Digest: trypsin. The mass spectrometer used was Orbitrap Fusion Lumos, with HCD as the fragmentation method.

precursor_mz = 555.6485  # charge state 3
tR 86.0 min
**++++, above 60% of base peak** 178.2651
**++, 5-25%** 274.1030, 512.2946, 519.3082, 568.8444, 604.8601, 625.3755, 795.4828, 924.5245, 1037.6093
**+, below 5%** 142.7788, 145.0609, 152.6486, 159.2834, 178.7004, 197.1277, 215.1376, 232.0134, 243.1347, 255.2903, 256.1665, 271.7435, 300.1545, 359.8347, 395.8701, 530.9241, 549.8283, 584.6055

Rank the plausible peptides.
SGELAAVIEGLLHVTR [99%]

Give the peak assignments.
{"274.1030": "b3", "924.5245": "y8", "519.3082": "y9^2", "795.4828": "y7", "512.2946": "y4", "1037.6093": "y9", "625.3755": "y5", "568.8444": "y10^2", "300.1545": "internal GEL", "145.0609": "b2", "256.1665": "internal LAA"}

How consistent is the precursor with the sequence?
-1.2 ppm, based on a calculated m/z of 555.6492.

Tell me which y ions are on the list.
y4, y5, y7, y8, y9 and y10.

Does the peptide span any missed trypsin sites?
No site was missed.